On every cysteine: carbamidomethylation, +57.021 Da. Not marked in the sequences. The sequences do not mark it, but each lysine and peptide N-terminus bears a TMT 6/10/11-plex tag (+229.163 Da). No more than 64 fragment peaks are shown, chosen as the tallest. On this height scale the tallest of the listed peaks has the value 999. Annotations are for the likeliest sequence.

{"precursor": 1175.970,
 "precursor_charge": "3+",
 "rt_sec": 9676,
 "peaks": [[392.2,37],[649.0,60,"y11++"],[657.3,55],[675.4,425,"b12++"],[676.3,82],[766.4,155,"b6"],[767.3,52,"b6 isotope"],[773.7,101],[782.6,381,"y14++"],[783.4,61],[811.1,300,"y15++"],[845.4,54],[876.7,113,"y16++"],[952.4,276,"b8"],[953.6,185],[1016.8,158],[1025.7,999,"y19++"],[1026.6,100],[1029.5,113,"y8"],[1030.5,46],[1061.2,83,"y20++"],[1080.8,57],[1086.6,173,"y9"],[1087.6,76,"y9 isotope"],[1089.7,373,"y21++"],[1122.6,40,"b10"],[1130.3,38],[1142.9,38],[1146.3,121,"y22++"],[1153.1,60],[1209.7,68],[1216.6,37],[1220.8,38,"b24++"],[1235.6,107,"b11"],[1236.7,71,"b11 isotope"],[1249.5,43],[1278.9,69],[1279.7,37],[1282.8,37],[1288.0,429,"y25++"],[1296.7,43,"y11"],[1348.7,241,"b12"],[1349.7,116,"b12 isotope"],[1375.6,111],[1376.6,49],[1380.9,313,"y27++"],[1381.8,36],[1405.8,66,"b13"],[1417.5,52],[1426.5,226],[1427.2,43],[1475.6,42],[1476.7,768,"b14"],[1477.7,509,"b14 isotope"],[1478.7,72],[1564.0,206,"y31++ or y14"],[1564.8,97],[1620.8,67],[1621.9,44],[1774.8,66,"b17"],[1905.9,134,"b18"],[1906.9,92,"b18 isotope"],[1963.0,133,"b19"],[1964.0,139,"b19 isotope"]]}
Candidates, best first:
#1 GIP(+15.99)GPVGEP(+15.99)GLLGAP(+15.99)GQMGPP(+15.99)GPLGP(+15.99)SGLP(+15.99)GLK (0.35)
#2 other (0.65)
Observed mass: 3524.888 Da

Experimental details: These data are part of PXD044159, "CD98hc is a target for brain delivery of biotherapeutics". Organism of origin: Homo sapiens. Enzyme: trypsin. Instrument used: Orbitrap Fusion. Fragmentation used: CID. Expect fragment mass errors of up to 0.5 m/z.